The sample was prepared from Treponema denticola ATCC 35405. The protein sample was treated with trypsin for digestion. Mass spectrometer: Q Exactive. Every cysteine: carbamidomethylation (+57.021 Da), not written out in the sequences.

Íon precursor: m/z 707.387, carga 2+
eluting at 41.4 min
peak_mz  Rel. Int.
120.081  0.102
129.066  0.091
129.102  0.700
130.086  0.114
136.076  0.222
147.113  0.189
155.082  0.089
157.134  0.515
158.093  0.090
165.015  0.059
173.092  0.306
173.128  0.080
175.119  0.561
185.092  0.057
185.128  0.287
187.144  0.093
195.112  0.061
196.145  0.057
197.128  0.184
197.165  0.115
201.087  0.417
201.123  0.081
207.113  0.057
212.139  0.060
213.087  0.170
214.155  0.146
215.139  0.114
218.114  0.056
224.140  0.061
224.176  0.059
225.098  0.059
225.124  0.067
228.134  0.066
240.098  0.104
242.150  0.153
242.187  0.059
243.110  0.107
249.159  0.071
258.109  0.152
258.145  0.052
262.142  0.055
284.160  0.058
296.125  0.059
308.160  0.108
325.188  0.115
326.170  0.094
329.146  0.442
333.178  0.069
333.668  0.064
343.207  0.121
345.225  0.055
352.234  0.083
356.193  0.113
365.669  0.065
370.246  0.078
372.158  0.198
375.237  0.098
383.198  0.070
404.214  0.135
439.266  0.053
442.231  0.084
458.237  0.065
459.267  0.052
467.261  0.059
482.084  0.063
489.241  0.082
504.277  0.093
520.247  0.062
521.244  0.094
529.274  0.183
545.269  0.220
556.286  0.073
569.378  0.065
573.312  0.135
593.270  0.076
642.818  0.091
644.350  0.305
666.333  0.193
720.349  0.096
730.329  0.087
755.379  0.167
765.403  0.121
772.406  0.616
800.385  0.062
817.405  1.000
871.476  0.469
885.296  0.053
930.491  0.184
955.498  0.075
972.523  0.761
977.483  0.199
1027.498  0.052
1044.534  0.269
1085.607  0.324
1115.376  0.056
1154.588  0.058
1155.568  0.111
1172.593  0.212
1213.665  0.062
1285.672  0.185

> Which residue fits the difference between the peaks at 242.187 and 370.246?
Measured gap 128.059 versus residue mass 128.059: a match to glutamine (Q).

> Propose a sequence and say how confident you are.
KLQNLPSEESLR - 99%

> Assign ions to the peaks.
817.405 is y7 | 175.119 is y1 | 1044.534 is y9 | 1172.593 is y10 | 1285.672 is y11 | 930.491 is y8 | 325.188 is int. NLP | 356.193 is int. LQN | 1155.568 is y10-NH3 | 375.237 is y3 | 720.349 is y6 | 504.277 is y4 | 158.093 is y1-NH3 | 352.234 is b3-H2O | 370.246 is b3 | 800.385 is y7-NH3 | 467.261 is b4-NH3 | 242.187 is b2 | 224.176 is b2-H2O | 1154.588 is y10-H2O | 1027.498 is y9-NH3

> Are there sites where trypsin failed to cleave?
1 left uncut: after K1.